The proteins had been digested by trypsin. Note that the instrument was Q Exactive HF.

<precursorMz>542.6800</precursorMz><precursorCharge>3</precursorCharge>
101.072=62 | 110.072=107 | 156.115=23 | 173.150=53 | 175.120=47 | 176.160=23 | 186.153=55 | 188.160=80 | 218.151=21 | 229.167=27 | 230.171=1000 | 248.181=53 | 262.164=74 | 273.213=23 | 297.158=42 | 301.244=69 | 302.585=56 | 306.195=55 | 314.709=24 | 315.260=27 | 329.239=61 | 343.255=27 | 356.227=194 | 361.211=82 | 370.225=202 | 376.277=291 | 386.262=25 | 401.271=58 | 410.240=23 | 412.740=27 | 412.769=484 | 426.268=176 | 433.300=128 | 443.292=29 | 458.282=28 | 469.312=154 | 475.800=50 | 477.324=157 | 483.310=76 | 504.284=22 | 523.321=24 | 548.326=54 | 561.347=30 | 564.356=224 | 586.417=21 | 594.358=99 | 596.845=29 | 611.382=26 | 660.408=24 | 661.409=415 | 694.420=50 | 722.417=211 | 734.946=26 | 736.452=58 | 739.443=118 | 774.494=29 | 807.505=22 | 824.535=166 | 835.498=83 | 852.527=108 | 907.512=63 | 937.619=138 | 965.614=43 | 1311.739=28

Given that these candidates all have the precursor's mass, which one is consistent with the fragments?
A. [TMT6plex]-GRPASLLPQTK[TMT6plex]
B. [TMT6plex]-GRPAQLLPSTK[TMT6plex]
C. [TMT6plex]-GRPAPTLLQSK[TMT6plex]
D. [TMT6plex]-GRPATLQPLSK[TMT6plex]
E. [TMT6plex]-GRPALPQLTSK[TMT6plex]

B = [TMT6plex]-GRPAQLLPSTK[TMT6plex].

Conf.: almost certain, 99%
Fragment annotation:
101.072,imm(Q)
230.171,tag ion
262.164,b3-NH3²⁺
297.158,int(PAQ)
306.195,b4²⁺
370.225,b5²⁺
376.277,y1
410.240,int(PAQL)
426.268,b2-NH3
443.292,b2
477.324,y2
483.310,b7²⁺
523.321,b3-NH3
564.356,y3
594.358,b4-NH3
611.382,b4
661.409,y4
722.417,b5-NH3
739.443,b5
774.494,y5
824.535,a6
835.498,b6-NH3
852.527,b6
937.619,a7
965.614,b7